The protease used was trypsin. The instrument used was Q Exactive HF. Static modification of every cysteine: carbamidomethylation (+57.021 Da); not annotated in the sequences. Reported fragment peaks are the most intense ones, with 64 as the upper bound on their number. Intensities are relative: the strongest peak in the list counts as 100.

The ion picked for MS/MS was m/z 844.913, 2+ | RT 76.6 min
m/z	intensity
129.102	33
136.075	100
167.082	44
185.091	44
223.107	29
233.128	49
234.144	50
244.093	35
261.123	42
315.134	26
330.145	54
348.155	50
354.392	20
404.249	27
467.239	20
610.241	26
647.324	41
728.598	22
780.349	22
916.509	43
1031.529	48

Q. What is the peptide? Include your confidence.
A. YPSYFDAVVNEAVSK
Estimated probability: 0.99

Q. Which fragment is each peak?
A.
- imm(Y), 136.075
- b3-H2O, 330.145
- y2, 234.144
- b3, 348.155
- a2, 233.128
- y10, 1031.529
- PS-H2O internal, 167.082
- PS internal, 185.091
- y9, 916.509
- b2, 261.123
- y6, 647.324
- NE internal, 244.093
- y1-H2O, 129.102
- y4, 404.249

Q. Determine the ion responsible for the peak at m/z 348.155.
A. It is b3 at m/z 348.155: the first 3 residues (YPS), charge 1+.

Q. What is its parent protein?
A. Penicillin-binding protein 2a (pbp2a, Q8DNB6), residues 306 to 320.

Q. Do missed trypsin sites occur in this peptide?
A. Count: 0.

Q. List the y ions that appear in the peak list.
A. y2, y4, y6, y9 and y10.